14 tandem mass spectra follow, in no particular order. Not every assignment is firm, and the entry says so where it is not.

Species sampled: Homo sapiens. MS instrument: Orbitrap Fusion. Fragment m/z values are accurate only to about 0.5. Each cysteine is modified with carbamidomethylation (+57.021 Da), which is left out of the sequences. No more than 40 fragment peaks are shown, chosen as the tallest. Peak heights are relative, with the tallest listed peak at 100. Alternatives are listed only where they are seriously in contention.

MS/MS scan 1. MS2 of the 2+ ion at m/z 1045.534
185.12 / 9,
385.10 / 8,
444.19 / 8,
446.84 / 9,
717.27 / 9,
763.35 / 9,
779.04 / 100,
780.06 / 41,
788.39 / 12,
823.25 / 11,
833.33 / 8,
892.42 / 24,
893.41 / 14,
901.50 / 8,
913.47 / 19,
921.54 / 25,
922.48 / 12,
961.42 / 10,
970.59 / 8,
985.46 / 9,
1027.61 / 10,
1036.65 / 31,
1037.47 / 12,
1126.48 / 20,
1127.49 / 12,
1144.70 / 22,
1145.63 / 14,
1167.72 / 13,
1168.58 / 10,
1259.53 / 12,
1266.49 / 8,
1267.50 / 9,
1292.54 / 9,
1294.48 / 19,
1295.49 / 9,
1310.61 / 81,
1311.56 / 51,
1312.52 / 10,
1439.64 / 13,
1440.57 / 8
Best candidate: not identified

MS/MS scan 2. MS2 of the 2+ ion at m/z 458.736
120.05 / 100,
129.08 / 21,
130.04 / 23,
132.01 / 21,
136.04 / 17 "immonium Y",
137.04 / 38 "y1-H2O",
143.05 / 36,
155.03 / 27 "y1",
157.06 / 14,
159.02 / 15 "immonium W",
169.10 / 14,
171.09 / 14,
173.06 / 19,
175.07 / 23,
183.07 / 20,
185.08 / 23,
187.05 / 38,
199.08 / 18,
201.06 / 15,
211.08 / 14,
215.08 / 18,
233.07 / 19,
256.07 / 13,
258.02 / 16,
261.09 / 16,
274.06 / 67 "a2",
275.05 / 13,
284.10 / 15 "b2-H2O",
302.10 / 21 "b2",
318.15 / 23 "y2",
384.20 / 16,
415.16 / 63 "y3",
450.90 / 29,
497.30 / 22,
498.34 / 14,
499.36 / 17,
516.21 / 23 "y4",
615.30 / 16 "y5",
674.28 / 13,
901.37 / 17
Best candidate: DWVTPYK(+8.01)
Posterior probability: 99%
Also possible: none close
Modified residues: a heavy SILAC label on K7; Calculated monoisotopic mass: 915.4582 Da

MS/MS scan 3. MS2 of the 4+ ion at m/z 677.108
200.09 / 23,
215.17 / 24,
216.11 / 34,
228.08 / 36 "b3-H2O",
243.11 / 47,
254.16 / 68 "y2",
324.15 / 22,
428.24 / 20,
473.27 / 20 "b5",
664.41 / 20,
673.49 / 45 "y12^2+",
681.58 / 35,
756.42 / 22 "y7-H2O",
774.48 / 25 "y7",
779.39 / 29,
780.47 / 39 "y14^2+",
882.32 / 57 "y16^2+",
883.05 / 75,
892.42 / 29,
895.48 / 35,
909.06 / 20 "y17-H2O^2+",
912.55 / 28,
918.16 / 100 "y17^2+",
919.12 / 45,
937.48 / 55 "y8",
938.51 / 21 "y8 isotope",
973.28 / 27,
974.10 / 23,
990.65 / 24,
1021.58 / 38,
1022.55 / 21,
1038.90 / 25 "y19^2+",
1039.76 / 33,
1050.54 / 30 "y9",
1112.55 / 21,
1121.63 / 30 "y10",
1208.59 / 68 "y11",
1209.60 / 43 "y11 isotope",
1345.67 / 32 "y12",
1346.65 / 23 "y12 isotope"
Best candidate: GSTNLGVNQAGFTLHSAIYAAR(+10.01)PDVK(+8.01)
Posterior probability: 99%
Also possible: none close
Modified residues: a heavy SILAC label on R22 and a heavy SILAC label on K26; Calculated monoisotopic mass: 2704.4052 Da

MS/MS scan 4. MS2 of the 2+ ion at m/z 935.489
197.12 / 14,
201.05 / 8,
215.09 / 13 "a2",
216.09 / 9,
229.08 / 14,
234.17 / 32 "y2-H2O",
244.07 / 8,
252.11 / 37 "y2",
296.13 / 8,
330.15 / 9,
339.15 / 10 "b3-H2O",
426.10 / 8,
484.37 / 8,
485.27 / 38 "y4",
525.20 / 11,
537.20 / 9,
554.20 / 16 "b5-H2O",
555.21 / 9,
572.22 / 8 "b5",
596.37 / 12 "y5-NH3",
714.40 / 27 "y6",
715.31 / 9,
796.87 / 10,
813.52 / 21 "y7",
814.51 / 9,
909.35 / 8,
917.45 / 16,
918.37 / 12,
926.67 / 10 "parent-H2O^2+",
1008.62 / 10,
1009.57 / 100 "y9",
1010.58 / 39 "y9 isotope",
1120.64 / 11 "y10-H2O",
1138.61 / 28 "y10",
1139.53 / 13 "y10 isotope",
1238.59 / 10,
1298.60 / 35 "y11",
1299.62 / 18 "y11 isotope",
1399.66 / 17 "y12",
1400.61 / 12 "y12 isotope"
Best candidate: ELNNTCEPVVTQPK(+8.01)PK(+8.01)
Posterior probability: 99%
Also possible: none close
Modified residues: a heavy SILAC label on K14 and a heavy SILAC label on K16; Calculated monoisotopic mass: 1868.9637 Da

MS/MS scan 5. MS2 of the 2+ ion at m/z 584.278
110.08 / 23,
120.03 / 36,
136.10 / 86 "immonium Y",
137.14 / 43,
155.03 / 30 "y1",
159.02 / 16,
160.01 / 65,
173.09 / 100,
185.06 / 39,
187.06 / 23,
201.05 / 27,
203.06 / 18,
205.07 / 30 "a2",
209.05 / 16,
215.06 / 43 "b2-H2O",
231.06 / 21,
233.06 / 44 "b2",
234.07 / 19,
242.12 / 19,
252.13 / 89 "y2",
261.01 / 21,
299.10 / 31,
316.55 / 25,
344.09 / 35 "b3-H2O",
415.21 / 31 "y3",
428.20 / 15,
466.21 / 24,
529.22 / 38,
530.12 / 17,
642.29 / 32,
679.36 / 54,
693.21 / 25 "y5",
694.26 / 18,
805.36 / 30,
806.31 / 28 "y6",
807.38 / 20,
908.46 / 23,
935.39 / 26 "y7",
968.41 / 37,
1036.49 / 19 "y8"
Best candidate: MTELYDYPK(+8.01)
Posterior probability: 99%
Also possible: none close
Modified residues: a heavy SILAC label on K9; Calculated monoisotopic mass: 1166.5409 Da

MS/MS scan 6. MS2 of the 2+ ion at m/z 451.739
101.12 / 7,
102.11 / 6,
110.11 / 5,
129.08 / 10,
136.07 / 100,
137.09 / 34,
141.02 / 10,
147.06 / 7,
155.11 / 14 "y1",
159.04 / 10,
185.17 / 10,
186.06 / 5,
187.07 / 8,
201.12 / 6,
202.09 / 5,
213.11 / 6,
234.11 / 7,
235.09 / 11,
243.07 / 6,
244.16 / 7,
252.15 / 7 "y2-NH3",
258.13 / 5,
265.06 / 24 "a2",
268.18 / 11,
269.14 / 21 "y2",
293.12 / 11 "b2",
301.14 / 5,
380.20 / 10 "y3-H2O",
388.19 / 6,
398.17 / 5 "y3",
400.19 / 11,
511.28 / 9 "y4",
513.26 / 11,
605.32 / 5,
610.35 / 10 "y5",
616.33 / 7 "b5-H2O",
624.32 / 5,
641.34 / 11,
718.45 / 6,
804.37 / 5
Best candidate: YEVLENK(+8.01)
Posterior probability: 99%
Also possible: none close
Modified residues: a heavy SILAC label on K7; Calculated monoisotopic mass: 901.4636 Da

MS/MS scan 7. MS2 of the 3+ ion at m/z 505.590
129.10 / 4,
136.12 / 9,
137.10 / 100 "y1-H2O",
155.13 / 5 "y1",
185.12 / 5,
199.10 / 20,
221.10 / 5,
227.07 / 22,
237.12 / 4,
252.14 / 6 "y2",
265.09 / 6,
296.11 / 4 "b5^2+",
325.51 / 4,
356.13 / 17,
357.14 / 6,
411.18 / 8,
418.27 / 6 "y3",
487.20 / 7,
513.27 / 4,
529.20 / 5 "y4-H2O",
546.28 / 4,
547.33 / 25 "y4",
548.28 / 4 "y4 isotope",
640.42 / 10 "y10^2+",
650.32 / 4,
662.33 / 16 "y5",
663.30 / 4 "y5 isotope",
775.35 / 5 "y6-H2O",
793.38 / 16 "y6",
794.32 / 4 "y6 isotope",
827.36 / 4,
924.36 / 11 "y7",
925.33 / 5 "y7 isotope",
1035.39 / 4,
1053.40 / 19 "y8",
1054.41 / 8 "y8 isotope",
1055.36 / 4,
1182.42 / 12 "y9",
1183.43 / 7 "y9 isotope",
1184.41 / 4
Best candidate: VK(+8.01)PEEMMDER(+10.01)PK(+8.01)
Posterior probability: 99%
Also possible: none close
Modified residues: a heavy SILAC label on K2, a heavy SILAC label on R10 and a heavy SILAC label on K12; Calculated monoisotopic mass: 1513.7479 Da

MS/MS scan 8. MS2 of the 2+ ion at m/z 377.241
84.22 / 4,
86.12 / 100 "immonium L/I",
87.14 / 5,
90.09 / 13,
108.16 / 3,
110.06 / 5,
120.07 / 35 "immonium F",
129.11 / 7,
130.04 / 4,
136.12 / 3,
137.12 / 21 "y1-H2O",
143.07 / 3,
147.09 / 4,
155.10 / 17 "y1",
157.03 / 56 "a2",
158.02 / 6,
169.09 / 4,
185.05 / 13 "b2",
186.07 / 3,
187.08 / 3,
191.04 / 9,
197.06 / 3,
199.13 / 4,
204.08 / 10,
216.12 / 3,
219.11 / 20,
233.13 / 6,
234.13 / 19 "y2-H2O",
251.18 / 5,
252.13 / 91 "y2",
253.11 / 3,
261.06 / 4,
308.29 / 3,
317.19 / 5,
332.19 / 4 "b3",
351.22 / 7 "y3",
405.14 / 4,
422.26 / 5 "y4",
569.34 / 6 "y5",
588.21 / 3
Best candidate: ALFAVPK(+8.01)
Posterior probability: 99%
Also possible: none close
Modified residues: a heavy SILAC label on K7; Calculated monoisotopic mass: 752.4676 Da

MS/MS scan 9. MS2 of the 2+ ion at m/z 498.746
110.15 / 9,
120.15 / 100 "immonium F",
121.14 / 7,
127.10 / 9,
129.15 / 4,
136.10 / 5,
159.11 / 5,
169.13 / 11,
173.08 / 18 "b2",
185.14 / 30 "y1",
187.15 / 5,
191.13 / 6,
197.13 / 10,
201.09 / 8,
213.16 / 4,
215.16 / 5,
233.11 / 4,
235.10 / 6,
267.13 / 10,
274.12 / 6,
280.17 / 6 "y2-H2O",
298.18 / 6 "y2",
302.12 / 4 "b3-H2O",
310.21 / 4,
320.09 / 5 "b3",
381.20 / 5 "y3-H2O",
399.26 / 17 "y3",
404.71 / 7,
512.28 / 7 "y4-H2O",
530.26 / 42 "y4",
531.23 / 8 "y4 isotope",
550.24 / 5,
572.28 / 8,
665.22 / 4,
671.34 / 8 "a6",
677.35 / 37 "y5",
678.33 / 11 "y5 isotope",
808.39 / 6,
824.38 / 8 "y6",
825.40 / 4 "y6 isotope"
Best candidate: GDFFMTLR(+10.01)
Posterior probability: 99%
Also possible: none close
Modified residues: a heavy SILAC label on R8; Calculated monoisotopic mass: 995.4774 Da

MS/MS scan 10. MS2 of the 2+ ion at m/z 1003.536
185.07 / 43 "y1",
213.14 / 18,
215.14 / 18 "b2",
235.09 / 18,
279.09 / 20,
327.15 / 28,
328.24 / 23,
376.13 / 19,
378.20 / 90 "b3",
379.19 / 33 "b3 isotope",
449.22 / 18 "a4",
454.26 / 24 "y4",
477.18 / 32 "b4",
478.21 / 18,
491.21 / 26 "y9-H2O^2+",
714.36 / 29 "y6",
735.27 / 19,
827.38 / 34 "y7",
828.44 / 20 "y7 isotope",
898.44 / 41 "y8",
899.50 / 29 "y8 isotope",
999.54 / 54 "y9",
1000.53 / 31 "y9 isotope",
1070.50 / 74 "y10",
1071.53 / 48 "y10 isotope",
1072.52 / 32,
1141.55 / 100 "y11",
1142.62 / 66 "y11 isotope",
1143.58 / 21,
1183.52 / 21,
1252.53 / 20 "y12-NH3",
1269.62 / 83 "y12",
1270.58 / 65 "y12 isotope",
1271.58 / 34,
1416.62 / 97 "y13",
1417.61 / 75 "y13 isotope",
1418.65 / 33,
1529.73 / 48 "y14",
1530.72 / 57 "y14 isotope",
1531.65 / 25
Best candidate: VDYVLFQAATAIMEAVVR(+10.01)
Posterior probability: 99%
Also possible: none close
Modified residues: a heavy SILAC label on R18; Calculated monoisotopic mass: 2005.0582 Da

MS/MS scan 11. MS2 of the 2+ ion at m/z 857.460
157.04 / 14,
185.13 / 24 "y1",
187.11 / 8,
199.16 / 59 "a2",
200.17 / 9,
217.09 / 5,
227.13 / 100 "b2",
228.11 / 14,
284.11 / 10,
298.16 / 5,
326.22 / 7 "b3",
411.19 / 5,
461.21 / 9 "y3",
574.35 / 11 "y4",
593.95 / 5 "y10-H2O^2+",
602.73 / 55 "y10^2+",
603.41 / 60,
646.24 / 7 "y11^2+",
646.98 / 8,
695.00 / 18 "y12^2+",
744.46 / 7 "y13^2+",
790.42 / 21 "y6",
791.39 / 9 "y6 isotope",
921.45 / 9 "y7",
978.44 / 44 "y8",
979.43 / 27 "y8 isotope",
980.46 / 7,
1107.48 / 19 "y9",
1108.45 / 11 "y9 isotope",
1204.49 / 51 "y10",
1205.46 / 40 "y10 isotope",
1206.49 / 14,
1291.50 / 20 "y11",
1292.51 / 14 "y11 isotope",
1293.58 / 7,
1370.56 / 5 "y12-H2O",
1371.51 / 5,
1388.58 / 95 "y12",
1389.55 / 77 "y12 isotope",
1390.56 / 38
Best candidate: LLVPSPEGMSEIYLR(+10.01)
Posterior probability: 99%
Also possible: none close
Modified residues: a heavy SILAC label on R15; Calculated monoisotopic mass: 1712.9047 Da

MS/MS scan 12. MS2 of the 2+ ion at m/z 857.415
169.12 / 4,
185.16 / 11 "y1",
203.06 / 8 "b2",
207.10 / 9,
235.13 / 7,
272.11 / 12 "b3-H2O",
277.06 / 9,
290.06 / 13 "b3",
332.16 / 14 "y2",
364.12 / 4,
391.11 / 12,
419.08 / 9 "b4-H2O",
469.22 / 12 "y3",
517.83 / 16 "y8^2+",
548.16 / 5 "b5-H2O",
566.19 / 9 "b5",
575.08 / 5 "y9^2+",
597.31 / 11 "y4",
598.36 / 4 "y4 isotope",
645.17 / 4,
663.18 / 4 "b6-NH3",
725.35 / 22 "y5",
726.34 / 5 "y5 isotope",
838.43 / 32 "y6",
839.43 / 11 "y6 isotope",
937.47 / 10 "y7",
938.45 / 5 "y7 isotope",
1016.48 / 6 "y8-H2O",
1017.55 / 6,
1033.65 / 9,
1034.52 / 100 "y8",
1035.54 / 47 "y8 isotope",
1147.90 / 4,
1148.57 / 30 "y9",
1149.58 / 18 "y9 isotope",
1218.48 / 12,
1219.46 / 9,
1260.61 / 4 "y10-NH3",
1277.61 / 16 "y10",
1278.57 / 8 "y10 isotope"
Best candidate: SDSFENPVLQQHFR(+10.01)
Posterior probability: 99%
Also possible: none close
Modified residues: a heavy SILAC label on R14; Calculated monoisotopic mass: 1712.8146 Da

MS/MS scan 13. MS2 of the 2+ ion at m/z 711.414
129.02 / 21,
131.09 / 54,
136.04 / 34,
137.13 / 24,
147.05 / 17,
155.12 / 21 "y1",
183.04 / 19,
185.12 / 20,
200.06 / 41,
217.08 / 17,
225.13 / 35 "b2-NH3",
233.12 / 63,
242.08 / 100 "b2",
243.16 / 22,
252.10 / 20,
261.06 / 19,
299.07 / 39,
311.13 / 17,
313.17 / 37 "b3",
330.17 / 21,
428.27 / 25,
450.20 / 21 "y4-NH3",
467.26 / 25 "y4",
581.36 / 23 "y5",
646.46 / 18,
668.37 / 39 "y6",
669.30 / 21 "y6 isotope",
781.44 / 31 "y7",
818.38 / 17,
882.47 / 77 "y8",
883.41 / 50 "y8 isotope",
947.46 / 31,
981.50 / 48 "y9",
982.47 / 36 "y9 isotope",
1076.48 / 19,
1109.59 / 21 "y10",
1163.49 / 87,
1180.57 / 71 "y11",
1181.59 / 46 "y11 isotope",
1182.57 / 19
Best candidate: LQAQVTLSNAQLK(+8.01)
Posterior probability: 99%
Also possible: none close
Modified residues: a heavy SILAC label on K13; Calculated monoisotopic mass: 1420.8129 Da

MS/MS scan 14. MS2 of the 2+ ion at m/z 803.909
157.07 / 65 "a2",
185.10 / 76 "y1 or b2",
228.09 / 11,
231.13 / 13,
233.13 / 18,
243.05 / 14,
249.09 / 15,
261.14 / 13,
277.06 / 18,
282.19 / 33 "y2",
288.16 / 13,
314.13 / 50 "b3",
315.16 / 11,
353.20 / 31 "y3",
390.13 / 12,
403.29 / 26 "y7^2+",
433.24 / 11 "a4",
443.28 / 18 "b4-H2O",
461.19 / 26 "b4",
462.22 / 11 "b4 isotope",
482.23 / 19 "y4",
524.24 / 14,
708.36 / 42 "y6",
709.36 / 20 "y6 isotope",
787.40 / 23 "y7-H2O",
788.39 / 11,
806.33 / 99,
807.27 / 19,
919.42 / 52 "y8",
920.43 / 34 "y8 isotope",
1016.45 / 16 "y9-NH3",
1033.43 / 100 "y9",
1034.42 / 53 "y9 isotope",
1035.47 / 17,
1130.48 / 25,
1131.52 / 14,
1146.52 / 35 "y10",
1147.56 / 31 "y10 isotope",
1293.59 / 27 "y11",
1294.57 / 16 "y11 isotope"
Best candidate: AIEFLNNPPEEAPR(+10.01)
Posterior probability: 99%
Also possible: none close
Modified residues: a heavy SILAC label on R14; Calculated monoisotopic mass: 1605.8026 Da